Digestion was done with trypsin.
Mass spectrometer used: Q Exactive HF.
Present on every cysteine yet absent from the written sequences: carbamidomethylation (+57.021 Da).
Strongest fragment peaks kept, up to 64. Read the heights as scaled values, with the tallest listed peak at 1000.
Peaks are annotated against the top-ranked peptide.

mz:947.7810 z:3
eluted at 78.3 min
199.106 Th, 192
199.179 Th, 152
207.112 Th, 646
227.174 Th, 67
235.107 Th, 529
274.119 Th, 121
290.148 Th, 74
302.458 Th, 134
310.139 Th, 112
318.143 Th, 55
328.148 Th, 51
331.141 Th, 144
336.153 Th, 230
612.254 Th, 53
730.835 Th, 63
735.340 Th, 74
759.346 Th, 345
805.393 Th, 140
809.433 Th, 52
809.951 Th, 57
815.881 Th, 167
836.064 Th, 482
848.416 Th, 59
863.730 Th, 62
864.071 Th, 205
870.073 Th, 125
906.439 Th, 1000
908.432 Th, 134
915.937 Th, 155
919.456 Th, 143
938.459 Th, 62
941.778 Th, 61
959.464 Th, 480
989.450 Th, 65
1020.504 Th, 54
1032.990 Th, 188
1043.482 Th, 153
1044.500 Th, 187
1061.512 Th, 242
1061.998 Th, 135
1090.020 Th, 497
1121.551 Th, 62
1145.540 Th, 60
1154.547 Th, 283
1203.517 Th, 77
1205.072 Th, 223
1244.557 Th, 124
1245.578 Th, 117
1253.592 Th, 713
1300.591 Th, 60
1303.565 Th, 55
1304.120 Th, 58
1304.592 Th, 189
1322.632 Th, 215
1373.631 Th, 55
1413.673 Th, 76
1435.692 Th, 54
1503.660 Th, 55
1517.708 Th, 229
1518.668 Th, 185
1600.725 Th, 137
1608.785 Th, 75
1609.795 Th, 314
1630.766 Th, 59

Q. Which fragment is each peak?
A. 906.439 y8+, 1043.482 y9+, 1203.517 y10+, 1373.631 y12+, 730.835 y13++, 1517.708 y14+, 759.346 y14++, 1630.766 y15+, 815.881 y15++, 915.937 y17++, 959.464 y18++, 1032.990 y19++, 1061.512 y20++, 1090.020 y21++, 1154.547 y22++, 1205.072 y23++, 1253.592 y24++, 836.064 y24+++, 1304.120 y25++, 235.107 b2+, 336.153 b3+, 735.340 y6-NH3+, 1145.540 y22-H2O++, 318.143 b3-H2O+, 207.112 a2+, 941.778 prec-H2O+++, 199.106 TP internal, 199.179 LI-CO internal, 227.174 LI internal, 274.119 LC internal, 310.139 PTE-H2O internal, 328.148 PTE internal, 331.141 GLC internal

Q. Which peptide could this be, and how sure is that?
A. SFTPTEGGFSSLIGSGLCHPGFSQSQR, 0.99